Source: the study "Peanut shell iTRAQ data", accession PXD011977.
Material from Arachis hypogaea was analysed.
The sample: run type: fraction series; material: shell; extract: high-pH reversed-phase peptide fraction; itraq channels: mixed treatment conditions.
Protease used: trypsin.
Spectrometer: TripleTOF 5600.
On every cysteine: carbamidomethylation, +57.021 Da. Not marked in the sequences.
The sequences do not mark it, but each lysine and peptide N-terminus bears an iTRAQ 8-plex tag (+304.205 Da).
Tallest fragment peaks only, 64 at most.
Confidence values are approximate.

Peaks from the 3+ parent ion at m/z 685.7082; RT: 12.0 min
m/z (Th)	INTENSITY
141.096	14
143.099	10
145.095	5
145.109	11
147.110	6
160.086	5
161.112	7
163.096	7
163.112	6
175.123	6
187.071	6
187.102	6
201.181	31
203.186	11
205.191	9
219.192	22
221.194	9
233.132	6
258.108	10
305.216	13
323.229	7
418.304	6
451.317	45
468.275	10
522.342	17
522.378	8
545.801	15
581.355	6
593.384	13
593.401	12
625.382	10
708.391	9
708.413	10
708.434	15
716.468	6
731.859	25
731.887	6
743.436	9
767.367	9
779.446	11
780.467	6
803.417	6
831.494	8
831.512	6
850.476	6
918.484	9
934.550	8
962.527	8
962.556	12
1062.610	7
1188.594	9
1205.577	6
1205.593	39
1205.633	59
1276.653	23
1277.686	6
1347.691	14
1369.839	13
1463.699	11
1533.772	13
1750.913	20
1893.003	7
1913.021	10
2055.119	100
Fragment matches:
451.317,y1
522.342,y2
593.384,y3
708.413,y4
779.446,y5
850.476,y6
418.304,b1
831.494,b5
962.527,b6
545.801,b7 2+
1205.633,b8
1276.653,b9
1347.691,b10
731.859,b11 2+
1533.772,b12
767.367,b12 2+
1463.699,y12-H2O
743.436,b4-NH3
1188.594,b8-NH3
258.108,GEA internal
Best hit: LRGEAMQDAADAAK, confident
Monoisotopic mass: 2054.1040 Da | Error: -0.6 ppm | Explained intensity: 38% | Cleavages seen: 10 of 13 | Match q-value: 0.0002 | Neutral mass: 2054.103 Da | Order taken from the database: R2-A5